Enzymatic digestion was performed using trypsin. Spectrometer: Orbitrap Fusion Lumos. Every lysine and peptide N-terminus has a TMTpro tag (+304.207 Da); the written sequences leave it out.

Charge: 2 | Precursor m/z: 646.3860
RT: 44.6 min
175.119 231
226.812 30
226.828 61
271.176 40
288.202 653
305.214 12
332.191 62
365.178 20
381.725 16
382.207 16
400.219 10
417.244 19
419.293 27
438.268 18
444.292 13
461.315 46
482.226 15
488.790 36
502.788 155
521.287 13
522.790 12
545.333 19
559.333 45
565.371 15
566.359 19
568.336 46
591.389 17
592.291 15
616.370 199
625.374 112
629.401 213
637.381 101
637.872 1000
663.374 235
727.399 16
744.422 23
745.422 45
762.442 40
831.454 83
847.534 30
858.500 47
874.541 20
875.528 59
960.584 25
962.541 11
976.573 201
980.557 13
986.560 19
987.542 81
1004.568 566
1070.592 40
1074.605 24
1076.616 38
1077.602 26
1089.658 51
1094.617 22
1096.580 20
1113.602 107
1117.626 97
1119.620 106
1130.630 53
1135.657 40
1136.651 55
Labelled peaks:
y1 +R: 175.119
y2 +I: 288.202
y3 +E: 417.244
y5 +VI: 629.401
y6 +D: 744.422
y7 +S: 831.454
b1 +R: 461.315
b3 +SD: 663.374
b4 +V: 762.442
b4++: 381.725
b5 +I: 875.528
b5++: 438.268
b6 +E: 1004.568
b6++: 502.788
b7++ +I: 559.333
y2-NH3: 271.176
y3-NH3: 400.219
y6-NH3: 727.399
b4-NH3: 745.422
b5-NH3: 858.500
b6-H2O: 986.560
b6-NH3: 987.542
a5: 847.534
a6: 976.573
p-H2O++: 637.381
p-NH3++: 637.872
whole tag: 305.214
Peptide matches:
1. RSDVIEIR 0.99
Calculated mass: 1290.7580 Da
Precursor error: -0.5 ppm
Share of listed intensity explained: 73%
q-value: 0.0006
Residues whose order the peaks leave open: none